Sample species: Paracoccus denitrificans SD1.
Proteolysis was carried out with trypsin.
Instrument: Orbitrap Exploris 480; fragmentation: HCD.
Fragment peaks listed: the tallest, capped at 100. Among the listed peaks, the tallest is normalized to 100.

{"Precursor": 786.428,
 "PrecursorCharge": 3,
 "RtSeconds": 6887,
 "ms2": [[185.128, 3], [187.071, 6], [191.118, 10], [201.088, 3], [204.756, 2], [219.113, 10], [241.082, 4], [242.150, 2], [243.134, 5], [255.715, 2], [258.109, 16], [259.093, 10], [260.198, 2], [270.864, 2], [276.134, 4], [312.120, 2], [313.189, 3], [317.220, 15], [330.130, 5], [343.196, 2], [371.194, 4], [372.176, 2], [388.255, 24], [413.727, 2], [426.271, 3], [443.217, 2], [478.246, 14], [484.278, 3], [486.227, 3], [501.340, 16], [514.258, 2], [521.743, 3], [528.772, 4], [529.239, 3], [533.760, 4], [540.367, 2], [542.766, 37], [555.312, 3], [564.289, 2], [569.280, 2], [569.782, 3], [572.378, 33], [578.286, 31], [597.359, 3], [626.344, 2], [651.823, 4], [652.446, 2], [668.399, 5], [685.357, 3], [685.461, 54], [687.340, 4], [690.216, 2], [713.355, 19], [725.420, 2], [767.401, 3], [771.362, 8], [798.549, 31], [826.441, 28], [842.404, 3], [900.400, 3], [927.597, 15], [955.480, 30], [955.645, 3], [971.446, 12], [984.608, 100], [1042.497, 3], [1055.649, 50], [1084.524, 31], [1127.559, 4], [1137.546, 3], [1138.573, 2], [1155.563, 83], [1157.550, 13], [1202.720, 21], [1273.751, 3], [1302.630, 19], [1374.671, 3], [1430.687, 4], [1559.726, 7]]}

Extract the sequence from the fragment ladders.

In neutral form, the 3+ precursor at m/z 786.428 has a mass of 2356.262 Da.

y series (read from the C-terminus; start 19.018, water plus a proton):
y2 260.198: +241.180 = possibly K + L/I (order not shown)
y3 317.220: +57.022 = G
y4 388.255: +71.035 = A
y5 501.340: +113.085 = L/I
y6 572.378: +71.038 = A
y7 685.461: +113.083 = L/I
y8 798.549: +113.088 = L/I
y9 927.597: +129.048 = E
y10 984.608: +57.011 = G
y11 1055.649: +71.041 = A
y12 1202.720: +147.071 = F
y13 1273.751: +71.031 = A
Beyond the last y ion, up to the whole peptide (MH+): 1083.52 = a gap, left open

Take a proton (1.007) as the start and read the b series from the N-terminus:
b2 185.128: +184.121 = possibly A + L/I (order not shown)
b(n) 713.355: +528.227 = a gap, left open
b(n) 826.441: +113.086 = L/I
b(n) 955.480: +129.039 = E
b(n) 1084.524: +129.044 = E
b(n) 1155.563: +71.039 = A
b(n) 1302.630: +147.067 = F
b(n) 1430.687: +128.057 = possibly Q, or A + G (order not shown)
b(n) 1559.726: +129.039 = E

From these steps alone: {184.121}{528.227}LEEAFAGELLALAG{241.180}. Each L may be isoleucine.

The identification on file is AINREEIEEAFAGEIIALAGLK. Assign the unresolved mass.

The gap of 184.121 is AI, calculated 184.121.
The gap of 528.227 is NREE, calculated 528.229.
The gap of 241.180 is LK, calculated 241.179.
Its calculated mass is 2356.264 Da, and the precursor gives 2356.262.

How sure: very strong
Explained peaks:
185.13 → b2
187.07 → int(GE)
191.12 → int(AF-CO)
201.09 → int(EA)
219.11 → int(AF)
241.08 → int(EE-H2O)
242.15 → int(LAG)
243.13 → int(EI)
258.11 → int(AGE)
259.09 → int(EE)
260.20 → y2
276.13 → int(FAG)
312.12 → int(EEA-H2O)
313.19 → int(ALAG)
317.22 → y3
330.13 → int(EEA)
371.19 → int(AGEI)
372.18 → int(EEI)
388.26 → y4
413.73 → b7^2
443.22 → int(IEEA)
478.25 → b8^2
501.34 → y5
529.24 → int(NREE)
533.76 → b9-H2O^2
542.77 → b9^2
569.28 → b10-H2O^2
569.78 → b10-NH3^2
572.38 → y6
578.29 → b10^2
651.82 → b11^2
685.46 → y7
687.34 → b12^2
713.36 → b6
771.36 → b14-H2O^2
798.55 → y8
826.44 → b7
927.60 → y9
955.48 → b8
984.61 → y10
1055.65 → y11
1084.52 → b9
1137.55 → b10-H2O
1155.56 → b10
1202.72 → y12
1273.75 → y13
1302.63 → b11
1430.69 → b13
1559.73 → b14